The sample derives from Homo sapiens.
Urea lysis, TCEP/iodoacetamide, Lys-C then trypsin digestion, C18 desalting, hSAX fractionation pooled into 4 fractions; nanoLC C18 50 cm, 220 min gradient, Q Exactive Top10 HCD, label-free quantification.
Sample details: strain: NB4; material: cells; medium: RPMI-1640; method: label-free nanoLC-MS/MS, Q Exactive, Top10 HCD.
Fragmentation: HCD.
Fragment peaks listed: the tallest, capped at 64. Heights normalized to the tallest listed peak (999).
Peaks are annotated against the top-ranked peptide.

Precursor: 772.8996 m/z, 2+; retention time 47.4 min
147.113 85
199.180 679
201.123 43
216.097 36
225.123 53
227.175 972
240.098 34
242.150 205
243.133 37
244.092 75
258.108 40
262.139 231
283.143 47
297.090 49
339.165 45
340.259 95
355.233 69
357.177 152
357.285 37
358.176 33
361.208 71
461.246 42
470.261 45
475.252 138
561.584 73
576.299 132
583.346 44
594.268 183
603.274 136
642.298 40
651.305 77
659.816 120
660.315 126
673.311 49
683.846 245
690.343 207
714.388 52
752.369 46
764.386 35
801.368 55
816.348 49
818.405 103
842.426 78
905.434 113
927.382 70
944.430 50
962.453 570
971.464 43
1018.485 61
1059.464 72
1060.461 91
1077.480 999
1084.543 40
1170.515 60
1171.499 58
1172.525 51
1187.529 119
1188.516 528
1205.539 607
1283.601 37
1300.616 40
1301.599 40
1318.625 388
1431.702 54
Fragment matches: 147.113 y1, 262.139 y2, 361.208 y3, 475.252 y4, 576.299 y5, 690.343 y6, 818.405 y7, 905.434 y8, 962.453 y9, 1077.480 y10, 1205.539 y11, 603.274 y11^2, 1318.625 y12, 659.816 y12^2, 1431.702 y13, 227.175 b2, 340.259 b3, 583.346 b5, 673.311 y6-NH3, 801.368 y7-NH3, 1059.464 y10-H2O, 1060.461 y10-NH3, 1187.529 y11-H2O, 1188.516 y11-NH3, 594.268 y11-H2O^2, 1300.616 y12-H2O, 1301.599 y12-NH3, 651.305 y12-NH3^2, 199.180 a2, 764.386 precursor-NH3^2, 216.097 SQ internal, 242.150 IQ internal, 244.092 QD internal, 355.233 LIQ internal, 357.177 IQD internal, 470.261 LIQD internal, 660.315 y12^2 isotope
Ranked matches:
1. ILIQDGSQNTNVDK (very strong, 99%)
Modifications: none | Precursor mass error: +0.3 ppm | Backbone bonds with an ion: 13 of 13 | Organism: Homo sapiens | Measured neutral mass: 1543.785 Da | Stretches of unproven order: none